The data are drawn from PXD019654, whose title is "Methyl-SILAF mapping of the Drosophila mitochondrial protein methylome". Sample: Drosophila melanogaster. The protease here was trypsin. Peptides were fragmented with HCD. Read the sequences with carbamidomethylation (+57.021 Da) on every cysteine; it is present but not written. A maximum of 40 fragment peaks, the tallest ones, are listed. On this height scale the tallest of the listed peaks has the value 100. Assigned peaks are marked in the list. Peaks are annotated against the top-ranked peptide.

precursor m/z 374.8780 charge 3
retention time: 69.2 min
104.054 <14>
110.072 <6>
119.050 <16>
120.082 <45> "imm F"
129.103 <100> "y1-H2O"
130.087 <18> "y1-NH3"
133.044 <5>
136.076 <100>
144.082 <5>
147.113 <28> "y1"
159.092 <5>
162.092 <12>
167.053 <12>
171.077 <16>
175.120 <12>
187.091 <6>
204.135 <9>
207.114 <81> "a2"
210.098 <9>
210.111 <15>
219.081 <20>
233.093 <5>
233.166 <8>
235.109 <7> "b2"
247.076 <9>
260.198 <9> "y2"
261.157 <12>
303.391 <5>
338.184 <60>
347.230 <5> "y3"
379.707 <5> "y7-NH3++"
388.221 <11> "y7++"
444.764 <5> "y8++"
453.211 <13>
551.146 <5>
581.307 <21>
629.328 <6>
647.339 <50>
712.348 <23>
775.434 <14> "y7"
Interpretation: SFLKGNESLK (prob. 0.99)
PTMs: none | Calculated monoisotopic mass: 1121.6081 Da | Matched intensity: 41% | Cleavages seen: 5 of 9 | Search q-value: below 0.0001 | Neutral mass: 1121.612 Da | Order not shown by the fragments: S1-F2, K4-E7